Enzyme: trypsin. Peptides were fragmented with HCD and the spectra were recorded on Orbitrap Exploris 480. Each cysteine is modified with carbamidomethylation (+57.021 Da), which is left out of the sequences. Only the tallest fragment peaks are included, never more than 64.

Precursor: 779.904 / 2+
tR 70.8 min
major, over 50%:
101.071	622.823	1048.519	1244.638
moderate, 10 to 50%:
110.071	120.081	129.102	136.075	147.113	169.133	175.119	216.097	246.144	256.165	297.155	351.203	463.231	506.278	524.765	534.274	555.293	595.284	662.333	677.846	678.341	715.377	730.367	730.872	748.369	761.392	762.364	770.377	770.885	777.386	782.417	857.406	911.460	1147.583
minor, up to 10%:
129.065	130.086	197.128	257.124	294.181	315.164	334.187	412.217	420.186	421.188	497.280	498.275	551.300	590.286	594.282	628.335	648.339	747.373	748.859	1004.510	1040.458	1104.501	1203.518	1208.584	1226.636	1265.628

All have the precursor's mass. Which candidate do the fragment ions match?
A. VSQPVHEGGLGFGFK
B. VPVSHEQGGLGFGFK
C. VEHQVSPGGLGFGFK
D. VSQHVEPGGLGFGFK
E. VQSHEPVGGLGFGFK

A; VSQPVHEGGLGFGFK. The matched b and y ions number 20 for A, 12 for B, 11 for C, 15 for D and 14 for E.

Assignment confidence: high, 99%
Peak labels: 1244.638 = y12, 101.071 = Q immonium, 622.823 = y12++, 1048.519 = y10, 782.417 = y8, 911.460 = y9, 678.341 = y13-NH3++, 297.155 = b3-H2O, 524.765 = y10++, 147.113 = y1, 770.885 = parent-H2O++, 129.102 = y1-H2O, 120.081 = F immonium, 351.203 = y3, 730.872 = y14++ 13C, 730.367 = y14++, 777.386 = b7, 169.133 = internal PV-CO, 1147.583 = y11, 110.071 = H immonium, 677.846 = y13-H2O++, 555.293 = y5, 463.231 = internal PVHE, 216.097 = internal SQ, 498.275 = y4, 648.339 = b6, 412.217 = b4, 294.181 = y2, 1265.628 = b13, 1004.510 = b10, 1208.584 = b12, 130.086 = y1-NH3, 315.164 = b3, 334.187 = internal PVH, 197.128 = internal PV, 1226.636 = y12-H2O